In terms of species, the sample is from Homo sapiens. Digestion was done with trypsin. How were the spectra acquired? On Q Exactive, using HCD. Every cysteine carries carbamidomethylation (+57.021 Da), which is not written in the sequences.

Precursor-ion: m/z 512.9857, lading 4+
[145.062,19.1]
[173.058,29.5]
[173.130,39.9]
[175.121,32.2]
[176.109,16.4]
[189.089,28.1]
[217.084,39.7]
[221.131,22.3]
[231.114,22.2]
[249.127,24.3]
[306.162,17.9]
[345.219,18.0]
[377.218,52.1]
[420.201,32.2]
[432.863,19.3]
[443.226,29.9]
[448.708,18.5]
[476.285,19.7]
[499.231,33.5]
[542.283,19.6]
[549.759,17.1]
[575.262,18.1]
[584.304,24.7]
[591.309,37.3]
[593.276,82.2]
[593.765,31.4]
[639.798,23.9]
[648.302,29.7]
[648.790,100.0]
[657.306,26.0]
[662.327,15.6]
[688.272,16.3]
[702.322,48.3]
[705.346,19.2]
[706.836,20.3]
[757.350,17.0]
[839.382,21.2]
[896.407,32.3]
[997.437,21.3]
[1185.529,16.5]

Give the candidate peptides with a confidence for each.
GDSEFTVQSTTGHCVHMR, probability 0.99

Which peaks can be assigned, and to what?
648.790 [y11-NH3(2+)]; 593.276 [y10(2+)]; 702.322 [y5]; 217.084 [int SE]; 499.231 [y8(2+)]; 896.407 [y7]; 420.201 [y6(2+)]; 175.121 [y1]; 443.226 [y3]; 648.302 [y11-H2O(2+)]; 173.058 [b2]; 189.089 [int ST]; 657.306 [y11(2+)]; 249.127 [int FT]; 221.131 [int FT-CO]; 231.114 [int FT-H2O]; 997.437 [y8]; 839.382 [y6]; 706.836 [y12(2+)]; 542.283 [y4]; 145.062 [a2]; 448.708 [y7(2+)]; 306.162 [y2]; 549.759 [y9(2+)]; 757.350 [y13(2+)]; 1185.529 [y10]

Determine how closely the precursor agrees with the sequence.
The calculated m/z equals 512.9783; accordingly, the error equals +14.5 ppm.

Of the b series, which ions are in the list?
b2.